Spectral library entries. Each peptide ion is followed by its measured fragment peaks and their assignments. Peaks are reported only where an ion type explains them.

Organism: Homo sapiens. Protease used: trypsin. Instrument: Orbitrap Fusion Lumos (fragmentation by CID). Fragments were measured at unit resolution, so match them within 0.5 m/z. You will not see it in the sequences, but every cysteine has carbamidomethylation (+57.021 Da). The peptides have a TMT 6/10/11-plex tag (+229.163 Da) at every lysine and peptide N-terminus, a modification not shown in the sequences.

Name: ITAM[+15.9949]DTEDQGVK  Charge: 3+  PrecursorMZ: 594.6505
343.25 <0.022> = b1
376.32 <0.874> = y1
377.33 <0.223> = y1 iso1
475.39 <0.198> = y2
476.38 <0.078> = y2 iso1
495.55 <0.143> = b7-H2O++
504.52 <0.115> = b7++
532.45 <0.370> = y3
533.44 <0.157> = y3 iso1
562.02 <0.145> = b8++
654.79 <1.000> = b10++
660.52 <0.038> = y4
662.46 <0.051> = b4
775.49 <0.041> = y5
777.43 <0.040> = b5
878.52 <0.055> = b6
1007.61 <0.082> = b7
How sure: 0.99

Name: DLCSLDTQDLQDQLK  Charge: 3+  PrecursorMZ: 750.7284
376.34 <0.388> = y1
430.86 <0.023> = y5++
458.34 <0.027> = b2
487.43 <0.026> = y6++
489.46 <0.213> = y2
490.32 <0.013> = y2 iso1
517.93 <0.054> = b7++
573.06 <0.039> = b8-H2O++
581.95 <0.030> = b8++
617.49 <0.098> = y3
630.42 <0.076> = b9-H2O++
639.41 <0.152> = b9++
659.37 <0.034> = y9++
695.97 <0.164> = b10++
705.39 <0.040> = b4
715.50 <0.039> = y4-NH3
732.58 <0.248> = y4
733.52 <0.024> = y4 iso1
818.50 <0.143> = b5
819.50 <0.013> = b5 iso1
860.64 <0.138> = y5
861.62 <0.013> = y5 iso1
872.51 <0.037> = b13-H2O++
881.55 <0.080> = b13++
929.22 <0.090> = b14-H2O++
933.51 <0.100> = b6
934.47 <0.012> = b6 iso1
938.15 <1.000> = b14++
973.69 <0.020> = y6
1034.60 <0.058> = b7
1088.68 <0.040> = y7
1089.69 <0.011> = y7 iso1
1162.65 <0.073> = b8
1277.69 <0.080> = b9
1278.67 <0.015> = b9 iso1
1390.77 <0.077> = b10
How sure: 0.99

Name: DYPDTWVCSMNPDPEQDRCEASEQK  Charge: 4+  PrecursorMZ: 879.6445
376.33 <0.077> = y1
504.42 <0.284> = y2
508.30 <0.091> = b2
553.97 <0.429> = b7++
634.05 <0.165> = b8++ or y14-H2O+++
640.23 <0.450> = y14+++
678.20 <0.227> = y15+++
720.48 <0.115> = y4 or b4
799.99 <0.120> = b11++
804.31 <0.266> = y18+++
821.51 <0.171> = b5
822.51 <0.069> = b5 iso1
837.40 <0.136> = y19+++
853.72 <0.639> = y12++
911.27 <0.132> = y13++
933.04 <0.109> = y21+++
950.74 <0.166> = y14-H2O++
959.42 <1.000> = y14++
1007.52 <0.325> = b6
1008.48 <0.215> = b6 iso1
1016.77 <0.874> = y15++
1082.27 <0.216> = y16++
1106.66 <0.406> = b7
1107.60 <0.275> = b7 iso1
1125.77 <0.234> = y17++
1205.91 <0.427> = y18++
1266.69 <0.091> = b8
1267.64 <0.070> = b8 iso1
1335.68 <0.055> = b9-H2O
1353.79 <0.056> = b9
1484.80 <0.056> = b10
1485.62 <0.061> = b10 iso1
1598.82 <0.055> = b11
How sure: 0.99